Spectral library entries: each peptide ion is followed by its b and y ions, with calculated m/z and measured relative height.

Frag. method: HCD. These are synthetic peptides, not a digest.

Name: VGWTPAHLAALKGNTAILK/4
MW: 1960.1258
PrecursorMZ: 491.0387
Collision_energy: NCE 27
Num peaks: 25
147.113 8 y1
157.097 15 b2
260.197 6 y2
343.176 3 b3
375.190 1 b7 2+
422.766 3 y8 2+
444.224 3 b4
450.614 6 y13 3+
479.308 3 y9 2+
506.644 64 y15 3+
514.827 3 y10 2+
540.326 42 y16 3+
550.345 9 y11 2+
602.353 7 y17 3+
606.887 6 y12 2+
621.360 30 y18 3+
675.417 13 y13 2+
710.935 8 y14 2+
716.430 15 y7
759.462 100 y15 2+
809.986 36 y16 2+
844.525 5 y8
957.609 2 y9
1028.646 3 y10
1099.683 4 y11

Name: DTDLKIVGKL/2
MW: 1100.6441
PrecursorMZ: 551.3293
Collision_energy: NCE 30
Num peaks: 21
132.102 21 y1
217.082 61 b2
260.197 28 y2
317.218 62 y3
329.237 3 y6 2+
332.109 100 b3
385.779 22 y7 2+
416.287 37 y4
443.292 32 y8 2+
445.193 40 b4
485.782 16 b9 2+
493.816 61 y9 2+
529.371 42 y5
573.288 13 b5
657.466 52 y6
686.372 49 b6
770.550 27 y7
785.440 58 b7
842.462 35 b8
885.577 38 y8
970.557 9 b9

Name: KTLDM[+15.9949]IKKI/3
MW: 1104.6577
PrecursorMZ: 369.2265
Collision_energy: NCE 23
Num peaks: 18
132.102 6 y1
230.150 1 b2
260.197 9 y2
303.152 1 b5 2+
324.709 8 y5 2+
382.223 7 y6 2+
388.292 8 y3
423.741 5 b7 2+
438.765 26 y7 2+
458.261 7 b4
487.789 11 b8 2+
489.289 100 y8 2+
501.376 4 y4
605.296 2 b5
648.411 3 y5
718.380 2 b6
763.438 16 y6
846.475 5 b7

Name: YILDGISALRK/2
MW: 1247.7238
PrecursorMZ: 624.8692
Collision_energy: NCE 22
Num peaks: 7
277.155 100 b2
486.795 100 y9 2+
505.266 25 b4
574.367 50 y5
744.473 50 y7
859.500 25 y8
972.584 75 y9

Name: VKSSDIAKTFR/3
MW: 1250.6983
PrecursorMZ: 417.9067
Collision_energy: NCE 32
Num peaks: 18
175.119 64 y1
228.171 6 b2
276.169 3 y4 2+
311.687 5 y5 2+
322.187 11 y2
368.229 17 y6 2+
423.235 57 y3
425.743 15 y7 2+
469.259 26 y8 2+
512.775 76 y9 2+
517.262 10 b5
551.330 59 y4
576.822 40 y10 2+
622.367 100 y5
735.451 23 y6
850.478 18 y7
937.510 13 y8
1024.542 20 y9

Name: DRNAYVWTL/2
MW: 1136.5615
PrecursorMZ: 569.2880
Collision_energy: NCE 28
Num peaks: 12
132.102 12 y1
233.150 53 y2
310.643 2 b5 2+
360.177 2 b6 2+
419.229 7 y3
453.217 6 b7 2+
457.215 4 b4
503.741 8 b8 2+
620.279 27 b5
719.347 100 b6
905.426 76 b7
1006.474 15 b8

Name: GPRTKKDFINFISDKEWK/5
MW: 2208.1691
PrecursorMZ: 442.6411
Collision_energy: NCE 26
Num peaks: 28
147.113 10 y1
155.081 2 b2
295.668 5 y4 2+
302.496 2 y7 3+
311.183 1 b3
333.192 21 y2
334.714 1 b6 2+
348.538 4 b9 3+
351.519 5 y8 3+
353.182 5 y5 2+
386.552 7 b10 3+
392.227 6 b7 2+
396.698 100 y6 2+
435.575 4 b11 3+
453.240 36 y7 2+
462.235 5 y3
465.761 28 b8 2+
522.303 24 b9 2+
526.774 27 y8 2+
540.325 3 b5
579.325 38 b10 2+
583.796 18 y9 2+
590.330 7 y4
652.859 28 b11 2+
705.357 6 y5
783.447 1 b7
792.389 23 y6
905.473 5 y7

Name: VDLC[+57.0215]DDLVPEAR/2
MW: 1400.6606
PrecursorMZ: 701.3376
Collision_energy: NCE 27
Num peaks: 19
175.119 2 y1
215.103 8 b2
246.156 9 y2
328.187 9 b3
375.199 2 y3
472.251 100 y4
488.217 3 b4
537.748 6 y9 2+
571.320 21 y5
594.290 6 y10 2+
684.404 13 y6
718.271 6 b6
799.431 15 y7
831.355 10 b7
914.458 35 y8
930.424 5 b8
1074.488 27 y9
1187.573 6 y10
1302.599 4 y11